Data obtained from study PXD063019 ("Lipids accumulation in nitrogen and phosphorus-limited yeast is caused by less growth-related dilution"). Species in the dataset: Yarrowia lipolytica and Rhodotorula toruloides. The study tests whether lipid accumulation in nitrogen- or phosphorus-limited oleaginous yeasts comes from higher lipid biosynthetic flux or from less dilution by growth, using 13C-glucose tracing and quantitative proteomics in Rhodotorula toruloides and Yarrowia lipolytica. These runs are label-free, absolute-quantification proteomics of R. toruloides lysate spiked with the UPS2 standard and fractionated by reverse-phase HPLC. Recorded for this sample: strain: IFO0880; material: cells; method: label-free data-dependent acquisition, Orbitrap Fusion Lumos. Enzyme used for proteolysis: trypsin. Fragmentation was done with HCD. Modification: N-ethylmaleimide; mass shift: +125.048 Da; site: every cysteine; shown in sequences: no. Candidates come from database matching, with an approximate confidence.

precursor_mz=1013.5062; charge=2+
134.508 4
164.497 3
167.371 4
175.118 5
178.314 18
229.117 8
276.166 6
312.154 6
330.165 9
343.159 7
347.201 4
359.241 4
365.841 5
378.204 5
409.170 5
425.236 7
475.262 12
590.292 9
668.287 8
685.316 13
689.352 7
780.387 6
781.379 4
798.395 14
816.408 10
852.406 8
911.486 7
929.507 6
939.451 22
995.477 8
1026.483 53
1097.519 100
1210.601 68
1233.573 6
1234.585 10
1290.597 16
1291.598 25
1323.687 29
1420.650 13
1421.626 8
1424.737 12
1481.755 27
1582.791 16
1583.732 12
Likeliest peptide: INDTTGTLIASSYVDQATR, 0.98
Modified residues: none
Matched intensity: 68%
Bond coverage: 15 of 18
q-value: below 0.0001
Residues whose order the peaks leave open: I1-D3, S12-Y13
Annotation: y1 at 175.118; y2 at 276.166; b3 at 343.159; y3 at 347.201; internal ASSY at 409.170; y4 at 475.262; y5 at 590.292; b7-H2O at 685.316; y6 at 689.352; b8-H2O at 798.395; b8 at 816.408; b9-H2O at 911.486; y8 at 939.451; y9 at 1026.483; y10 at 1097.519; y11 at 1210.601; y12 at 1323.687; y13 at 1424.737; y14 at 1481.755; y15 at 1582.791